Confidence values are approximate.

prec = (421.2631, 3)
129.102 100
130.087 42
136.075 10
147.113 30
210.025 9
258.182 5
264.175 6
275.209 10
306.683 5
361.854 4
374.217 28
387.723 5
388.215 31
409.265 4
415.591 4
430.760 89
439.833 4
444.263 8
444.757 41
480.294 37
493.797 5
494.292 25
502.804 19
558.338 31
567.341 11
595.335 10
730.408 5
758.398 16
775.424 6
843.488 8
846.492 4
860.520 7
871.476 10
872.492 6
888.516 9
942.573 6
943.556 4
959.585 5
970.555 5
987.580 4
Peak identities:
ion	m/z
y1	147.113
y2	275.209
b5(2+)	306.683
b6	775.424
b6(2+)	388.215
b7(2+)	444.757
b8	987.580
b8(2+)	494.292
b9(2+)	558.338
y1-18	129.102
y1-17	130.087
y2-17	258.182
b3-17	409.265
b5-17	595.335
b6-17	758.398
b7-17	871.476
b8-17	970.555
a8	959.585
parent-17(3+)	415.591
Y immonium	136.075
Top candidate: RIREGYLVKK, 0.99
Elemental formula: C57H100N18O14 | Mass error: +0.7 ppm | Intensity explained: 59% | Neutral mass: 1260.767 Da

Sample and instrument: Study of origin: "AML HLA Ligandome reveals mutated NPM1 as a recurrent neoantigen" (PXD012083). Sample: Homo sapiens. The sample: material: peripheral blood mononuclear cells; clinical group: acute myeloid leukemia; extract: HLA-bound peptides (immunoprecipitation). Proteolytic digestion was not part of the sample preparation. Frag. method: HCD.